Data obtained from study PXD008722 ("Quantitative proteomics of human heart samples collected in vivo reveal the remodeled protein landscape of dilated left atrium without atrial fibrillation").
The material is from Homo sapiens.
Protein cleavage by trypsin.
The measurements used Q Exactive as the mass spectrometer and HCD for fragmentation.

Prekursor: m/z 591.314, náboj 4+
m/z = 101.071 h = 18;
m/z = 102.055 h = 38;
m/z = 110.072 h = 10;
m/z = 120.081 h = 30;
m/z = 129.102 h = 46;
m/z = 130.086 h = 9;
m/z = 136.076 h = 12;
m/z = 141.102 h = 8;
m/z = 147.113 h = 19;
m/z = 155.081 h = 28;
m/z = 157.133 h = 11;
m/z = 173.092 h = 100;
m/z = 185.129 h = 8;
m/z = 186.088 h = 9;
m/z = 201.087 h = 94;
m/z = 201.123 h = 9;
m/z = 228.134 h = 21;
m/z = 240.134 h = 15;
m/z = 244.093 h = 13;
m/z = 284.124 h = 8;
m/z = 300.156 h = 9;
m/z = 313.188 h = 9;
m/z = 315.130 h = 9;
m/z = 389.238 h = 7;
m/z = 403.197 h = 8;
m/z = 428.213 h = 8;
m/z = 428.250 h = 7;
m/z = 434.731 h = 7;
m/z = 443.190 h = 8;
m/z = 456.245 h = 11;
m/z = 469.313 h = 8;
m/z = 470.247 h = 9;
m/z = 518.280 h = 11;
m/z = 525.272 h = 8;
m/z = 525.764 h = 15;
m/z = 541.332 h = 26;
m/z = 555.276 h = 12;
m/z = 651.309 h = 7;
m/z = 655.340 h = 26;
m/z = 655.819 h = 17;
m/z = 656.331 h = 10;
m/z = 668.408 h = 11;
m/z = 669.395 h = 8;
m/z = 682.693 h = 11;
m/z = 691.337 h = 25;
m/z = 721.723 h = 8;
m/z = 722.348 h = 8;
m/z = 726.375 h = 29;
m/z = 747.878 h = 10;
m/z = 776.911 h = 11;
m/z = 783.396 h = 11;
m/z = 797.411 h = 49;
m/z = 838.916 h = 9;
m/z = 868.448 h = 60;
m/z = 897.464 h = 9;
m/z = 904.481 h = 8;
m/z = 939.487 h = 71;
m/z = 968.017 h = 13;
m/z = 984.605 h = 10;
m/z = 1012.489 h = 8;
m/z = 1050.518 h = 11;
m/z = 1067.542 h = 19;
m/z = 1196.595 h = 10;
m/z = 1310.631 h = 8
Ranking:
1. AEVQKLQALANEQAAAAHELEK - 99%
Monoisotopic mass: 2361.2288 Da
Matched intensity: 76%
Protein match: Kinectin (KTN1, Q86UP2)
Location: 649-670
Fragment matches:
m/z = 101.071 h = 18 ann = Imm-Q;
m/z = 102.055 h = 38 ann = Imm-E;
m/z = 110.072 h = 10 ann = Imm-H;
m/z = 120.081 h = 30 ann = ?;
m/z = 129.102 h = 46 ann = y(1)-18;
m/z = 130.086 h = 9 ann = y(1)-17;
m/z = 136.076 h = 12 ann = ?;
m/z = 141.102 h = 8 ann = ?;
m/z = 147.113 h = 19 ann = y(1);
m/z = 155.081 h = 28 ann = ?;
m/z = 157.133 h = 11 ann = internal AL-28;
m/z = 173.092 h = 100 ann = a(2);
m/z = 185.129 h = 8 ann = internal AL;
m/z = 186.088 h = 9 ann = internal AN;
m/z = 201.087 h = 94 ann = b(2);
m/z = 201.123 h = 9 ann = ?;
m/z = 228.134 h = 21 ann = internal VQ;
m/z = 240.134 h = 15 ann = ?;
m/z = 244.093 h = 13 ann = internal NE;
m/z = 284.124 h = 8 ann = ?;
m/z = 300.156 h = 9 ann = b(3);
m/z = 313.188 h = 9 ann = internal LQA;
m/z = 315.130 h = 9 ann = internal ANE;
m/z = 389.238 h = 7 ann = y(3);
m/z = 403.197 h = 8 ann = ?;
m/z = 428.213 h = 8 ann = b(4);
m/z = 428.250 h = 7 ann = ?;
m/z = 434.731 h = 7 ann = y(8)(2+);
m/z = 443.190 h = 8 ann = internal ANEQ;
m/z = 456.245 h = 11 ann = ?;
m/z = 469.313 h = 8 ann = internal VQKL;
m/z = 470.247 h = 9 ann = y(9)(2+);
m/z = 518.280 h = 11 ann = y(4);
m/z = 525.272 h = 8 ann = y(10)-18(2+);
m/z = 525.764 h = 15 ann = y(10)-17(2+);
m/z = 541.332 h = 26 ann = ?;
m/z = 555.276 h = 12 ann = ?;
m/z = 651.309 h = 7 ann = ?;
m/z = 655.340 h = 26 ann = y(5);
m/z = 655.819 h = 17 ann = y(12)(2+);
m/z = 656.331 h = 10 ann = ?;
m/z = 668.408 h = 11 ann = ?;
m/z = 669.395 h = 8 ann = b(6);
m/z = 682.693 h = 11 ann = ?;
m/z = 691.337 h = 25 ann = y(13)(2+);
m/z = 721.723 h = 8 ann = ?;
m/z = 722.348 h = 8 ann = ?;
m/z = 726.375 h = 29 ann = y(6);
m/z = 747.878 h = 10 ann = y(14)(2+);
m/z = 776.911 h = 11 ann = ?;
m/z = 783.396 h = 11 ann = y(15)(2+);
m/z = 797.411 h = 49 ann = y(7);
m/z = 838.916 h = 9 ann = y(16)-17(2+);
m/z = 868.448 h = 60 ann = y(8);
m/z = 897.464 h = 9 ann = ?;
m/z = 904.481 h = 8 ann = ?;
m/z = 939.487 h = 71 ann = y(9);
m/z = 968.017 h = 13 ann = y(18)(2+);
m/z = 984.605 h = 10 ann = ?;
m/z = 1012.489 h = 8 ann = ?;
m/z = 1050.518 h = 11 ann = y(10)-17;
m/z = 1067.542 h = 19 ann = y(10);
m/z = 1196.595 h = 10 ann = y(11);
m/z = 1310.631 h = 8 ann = y(12)